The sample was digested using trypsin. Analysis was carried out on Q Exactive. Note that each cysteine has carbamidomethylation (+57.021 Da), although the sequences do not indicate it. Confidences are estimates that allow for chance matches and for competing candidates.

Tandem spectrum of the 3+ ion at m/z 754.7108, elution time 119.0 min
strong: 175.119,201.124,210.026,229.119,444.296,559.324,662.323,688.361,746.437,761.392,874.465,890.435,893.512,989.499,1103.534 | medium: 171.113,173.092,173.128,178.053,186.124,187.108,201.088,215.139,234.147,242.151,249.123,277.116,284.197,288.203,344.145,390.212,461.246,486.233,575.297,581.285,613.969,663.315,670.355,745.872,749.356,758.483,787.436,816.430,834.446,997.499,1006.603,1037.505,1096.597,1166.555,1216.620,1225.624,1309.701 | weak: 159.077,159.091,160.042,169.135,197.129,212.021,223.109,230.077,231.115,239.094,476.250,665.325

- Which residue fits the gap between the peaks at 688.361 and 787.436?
  Subtraction gives 99.075, which matches the residue mass of valine (V) (99.068).

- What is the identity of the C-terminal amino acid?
  The residue is arginine (R).

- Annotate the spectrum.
  b2 (171.113), y1 (175.119), b3 (284.197), y2 (288.203), int(VED) (344.145), y4 (444.296), y5 (559.324), y6-H2O (670.355), y6 (688.361), y7 (787.436), y8 (874.465), y9 (989.499), y19-H2O 2+ (1037.505), y10 (1103.534), y11 (1216.620)

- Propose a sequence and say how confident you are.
  GILQGFTAEEINDSVEDGVIR, firm, 99%
Probable second peptide in the scan: FKAETGISYVEFEVSNASQR, charge 3, m/z 754.71; its peaks: y3 (390.212), y4 (461.246), b4 (476.250), y6 (662.323), y7 (761.392), y8 (890.435), b9 (997.499)